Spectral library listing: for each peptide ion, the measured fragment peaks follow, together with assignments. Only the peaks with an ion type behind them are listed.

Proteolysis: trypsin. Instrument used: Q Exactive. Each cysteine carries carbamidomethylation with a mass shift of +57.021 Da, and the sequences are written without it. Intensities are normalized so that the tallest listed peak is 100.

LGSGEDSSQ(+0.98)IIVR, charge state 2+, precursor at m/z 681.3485
143.118 7 a2
145.060 16 internal GS
159.076 14 internal GE-CO
171.112 27 b2
175.119 49 y1
187.071 16 internal GE
258.145 9 b3
274.102 2 internal SGE
274.186 13 y2
387.270 14 y3
402.235 2 y7++
500.353 13 y4
615.799 5 y12-H2O++
629.398 8 y5
716.430 33 y6
803.463 51 y7
918.486 100 y8
1047.532 20 y9
1104.553 31 y10
1191.582 14 y11
1248.609 21 y12
Reliability: 99%

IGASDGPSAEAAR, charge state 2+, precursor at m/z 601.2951
171.113 60 b2
175.119 22 y1
242.150 9 b3
351.181 13 y7++
446.235 8 y4
517.275 2 y5
604.310 11 y6
701.357 58 y7
758.379 100 y8
873.402 42 y9
960.437 40 y10
1031.477 7 y11
1088.492 32 y12
Reliability: 99%